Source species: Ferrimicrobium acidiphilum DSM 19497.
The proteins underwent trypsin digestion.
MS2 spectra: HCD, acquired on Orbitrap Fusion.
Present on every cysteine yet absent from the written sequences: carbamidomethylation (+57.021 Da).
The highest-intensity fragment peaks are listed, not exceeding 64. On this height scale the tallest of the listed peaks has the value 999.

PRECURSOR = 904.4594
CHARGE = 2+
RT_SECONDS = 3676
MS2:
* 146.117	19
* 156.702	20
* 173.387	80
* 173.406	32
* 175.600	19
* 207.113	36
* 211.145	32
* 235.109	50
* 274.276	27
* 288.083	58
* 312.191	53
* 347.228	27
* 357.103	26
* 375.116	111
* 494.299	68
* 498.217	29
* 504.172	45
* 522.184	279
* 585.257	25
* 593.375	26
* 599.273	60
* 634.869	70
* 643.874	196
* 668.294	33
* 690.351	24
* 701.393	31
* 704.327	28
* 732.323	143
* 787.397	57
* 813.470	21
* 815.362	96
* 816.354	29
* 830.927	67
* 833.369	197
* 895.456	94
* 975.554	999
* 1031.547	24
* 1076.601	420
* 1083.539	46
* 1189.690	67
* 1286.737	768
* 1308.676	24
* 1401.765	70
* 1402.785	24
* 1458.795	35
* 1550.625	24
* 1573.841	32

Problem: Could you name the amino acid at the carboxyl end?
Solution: Lysine, written K.

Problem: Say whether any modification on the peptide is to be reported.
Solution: Yes. On the peptide: deamidation on N3.

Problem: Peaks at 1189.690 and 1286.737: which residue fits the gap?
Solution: The observed gap, 97.047, agrees with the residue mass of proline (P), 97.053.

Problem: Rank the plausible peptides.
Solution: FSN[Deamidated]GDPLTPADVVFSLK
ID confidence: 0.99

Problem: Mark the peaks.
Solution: a2 at 207.11, int. PL at 211.15, b2 at 235.11, int. N[Deamidated]GD at 288.08, int. PLT at 312.19, y3 at 347.23, int. SN[Deamidated]GD at 375.12, y4 at 494.30, b5-18 at 504.17, b5 at 522.18, y12-18^2+ at 634.87, y12^2+ at 643.87, y13^2+ at 701.39, a7 at 704.33, b7 at 732.32, b8-18 at 815.36, y16^2+ at 830.93, b8 at 833.37, prec-18^2+ at 895.46, y9 at 975.55, y10 at 1076.60, y11 at 1189.69, y12 at 1286.74, y13 at 1401.77, y14 at 1458.80

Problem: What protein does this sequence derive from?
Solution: Heme-binding protein A (hbpA, A0A0D8FTQ9), residues 115 to 131.

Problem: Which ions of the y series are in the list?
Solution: y3, y4, y9, y10, y11, y12, y13, y14 and y16.

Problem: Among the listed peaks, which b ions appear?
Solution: b2, b5, b7 and b8.

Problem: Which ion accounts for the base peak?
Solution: The ion observed at m/z 975.554 is y9. It represents the last 9 residues (PADVVFSLK), charge 1+.